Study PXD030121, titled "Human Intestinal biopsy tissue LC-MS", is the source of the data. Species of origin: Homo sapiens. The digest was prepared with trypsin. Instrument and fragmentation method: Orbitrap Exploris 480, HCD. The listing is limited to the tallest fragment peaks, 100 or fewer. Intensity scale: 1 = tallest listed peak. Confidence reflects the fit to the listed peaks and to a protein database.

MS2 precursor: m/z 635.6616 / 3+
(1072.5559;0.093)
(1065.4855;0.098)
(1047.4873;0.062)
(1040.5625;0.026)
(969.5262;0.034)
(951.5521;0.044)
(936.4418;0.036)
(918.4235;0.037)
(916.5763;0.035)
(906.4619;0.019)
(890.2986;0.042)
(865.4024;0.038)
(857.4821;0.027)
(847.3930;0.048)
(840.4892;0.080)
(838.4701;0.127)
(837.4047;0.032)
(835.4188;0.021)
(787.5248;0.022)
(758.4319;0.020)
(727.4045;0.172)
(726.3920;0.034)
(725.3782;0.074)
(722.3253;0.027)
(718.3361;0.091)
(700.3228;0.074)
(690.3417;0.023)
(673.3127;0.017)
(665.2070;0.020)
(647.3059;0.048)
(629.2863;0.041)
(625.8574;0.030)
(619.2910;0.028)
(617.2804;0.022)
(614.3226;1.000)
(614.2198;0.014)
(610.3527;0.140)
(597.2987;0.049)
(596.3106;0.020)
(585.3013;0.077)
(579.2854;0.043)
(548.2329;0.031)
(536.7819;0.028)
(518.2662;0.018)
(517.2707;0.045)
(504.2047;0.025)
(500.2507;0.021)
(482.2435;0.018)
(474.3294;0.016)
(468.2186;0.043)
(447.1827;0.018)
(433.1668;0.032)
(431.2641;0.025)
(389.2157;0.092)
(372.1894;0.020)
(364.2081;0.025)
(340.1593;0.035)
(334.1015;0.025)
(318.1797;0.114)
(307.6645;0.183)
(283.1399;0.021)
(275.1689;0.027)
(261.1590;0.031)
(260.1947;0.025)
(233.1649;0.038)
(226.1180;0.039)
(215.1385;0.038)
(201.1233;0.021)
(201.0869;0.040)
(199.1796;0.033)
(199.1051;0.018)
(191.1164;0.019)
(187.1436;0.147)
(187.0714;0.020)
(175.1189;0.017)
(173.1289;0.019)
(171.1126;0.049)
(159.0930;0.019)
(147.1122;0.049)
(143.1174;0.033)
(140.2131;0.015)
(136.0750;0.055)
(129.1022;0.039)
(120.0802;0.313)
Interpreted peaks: y1 (147.11) | y2 (275.17) | y3 (389.22) | y4 (517.27) | y5 (614.32) | y5^2+ (307.66) | y6 (727.40) | y6^2+ (364.21) | y7 (840.49) | y8 (969.53) | y9 (1040.56) | b2 (215.14) | b4 (548.23) | b5 (647.31) | b6 (718.34) | b7 (865.40) | b8 (936.44) | b9 (1065.49) | y1-18 (129.10) | y3-17 (372.19) | y4-17 (500.25) | y5-17 (597.30) | y14-17^2+ (837.40) | b5-18 (629.29) | b6-18 (700.32) | b7-18 (847.39) | b8-18 (918.42) | b9-18 (1047.49) | a2 (187.14) | a6 (690.34) | internal VA-28 (143.12) | internal VA (171.11) | internal AE (201.09) | internal PQ (226.12) | internal VAF (318.18) | internal DW(diox) (334.10) | internal PQN (340.16) | internal DW(diox)V (433.17) | internal IDW(diox) (447.18) | internal PQNQ (468.22) | internal DW(diox)VA (504.20) | imm F (120.08) | imm W (159.09)
Top candidate: TIDW(diox)VAFAEIIPQNQK (confidence 85%); or another sequence or form (confidence 15%)
Calculated mass: 1903.9680 Da | Intensity explained: 71% | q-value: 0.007 | Protein: ATP synthase peripheral stalk subunit d, mitochondrial (ATP5PD, O75947) | Location: 10-25 | Species: Homo sapiens | Neutral mass: 1903.963 Da | Residues whose order the peaks leave open: T1-I2, D3-W4